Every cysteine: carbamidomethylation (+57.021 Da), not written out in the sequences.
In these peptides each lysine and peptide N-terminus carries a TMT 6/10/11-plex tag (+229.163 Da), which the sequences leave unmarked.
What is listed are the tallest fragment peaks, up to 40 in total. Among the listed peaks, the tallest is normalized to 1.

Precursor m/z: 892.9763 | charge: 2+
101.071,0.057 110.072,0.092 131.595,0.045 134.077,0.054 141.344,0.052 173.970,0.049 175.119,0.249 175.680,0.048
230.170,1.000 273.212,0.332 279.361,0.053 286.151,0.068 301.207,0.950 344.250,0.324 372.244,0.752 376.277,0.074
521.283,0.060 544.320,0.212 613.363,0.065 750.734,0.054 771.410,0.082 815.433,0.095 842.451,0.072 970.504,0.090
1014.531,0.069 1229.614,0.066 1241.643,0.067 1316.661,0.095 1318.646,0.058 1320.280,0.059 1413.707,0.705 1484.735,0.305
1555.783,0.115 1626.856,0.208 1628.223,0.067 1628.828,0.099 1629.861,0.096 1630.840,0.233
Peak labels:
175.12	y1 +R
544.32	y4 +QLQ
815.43	y7 +AAE
1014.53	y9 +AQ
1229.61	y12 +GAS
1316.66	y13 +S
1413.71	y14 +P
1484.74	y15 +A
301.21	b1 +A
372.24	b2 +A
771.41	b7
842.45	b8 +A
970.50	b9 +Q
1241.64	b12 +AAE
286.15	y2-NH3
273.21	a1
344.25	a2
101.07	Imm-Q
230.17	tag ion
ID: AAPSGASAQAAEQLQR
Confidence: high, 99%
PTMs: only the fixed ones; Mass error: +0.0 ppm; Matched intensity: 78%; Backbone bonds with an ion: 9 of 15; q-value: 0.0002; From protein: Interleukin-1 receptor-associated kinase 1 (IRAK1, P51617); Residues: 565-580; Precursor neutral mass: 1783.938 Da

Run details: The sample material stems from Homo sapiens. Recorded for this sample: material: lysate mix of HEK293, K-562, HepG2 cells and placenta; method: kinobeads pull-down, TMT labelled. The peptides result from digestion with trypsin.